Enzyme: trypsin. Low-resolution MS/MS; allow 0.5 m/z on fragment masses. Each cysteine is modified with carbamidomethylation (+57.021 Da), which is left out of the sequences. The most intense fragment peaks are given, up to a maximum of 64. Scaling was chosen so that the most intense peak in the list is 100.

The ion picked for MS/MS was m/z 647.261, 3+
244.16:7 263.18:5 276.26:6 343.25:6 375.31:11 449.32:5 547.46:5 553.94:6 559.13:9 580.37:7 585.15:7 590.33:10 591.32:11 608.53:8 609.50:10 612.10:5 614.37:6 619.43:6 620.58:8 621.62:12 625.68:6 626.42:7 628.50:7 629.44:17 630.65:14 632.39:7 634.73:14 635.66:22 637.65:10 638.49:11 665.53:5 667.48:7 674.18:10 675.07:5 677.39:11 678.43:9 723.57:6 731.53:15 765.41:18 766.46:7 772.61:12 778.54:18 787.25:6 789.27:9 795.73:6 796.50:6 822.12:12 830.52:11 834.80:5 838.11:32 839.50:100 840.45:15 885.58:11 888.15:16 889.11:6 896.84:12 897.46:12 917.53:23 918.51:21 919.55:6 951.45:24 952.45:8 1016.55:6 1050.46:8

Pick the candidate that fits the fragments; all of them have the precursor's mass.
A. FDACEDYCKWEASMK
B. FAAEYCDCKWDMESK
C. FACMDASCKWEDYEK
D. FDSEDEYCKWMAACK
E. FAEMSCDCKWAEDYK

D, that is, FDSEDEYCKWMAACK.

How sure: 99%
Assignments:
449.32,y4+
580.37,y5+
609.50,y9++
674.18,y10++
731.53,y11++
795.73,y12++
839.50,y13++
896.84,y14++
263.18,b2+
830.52,y13-H2O++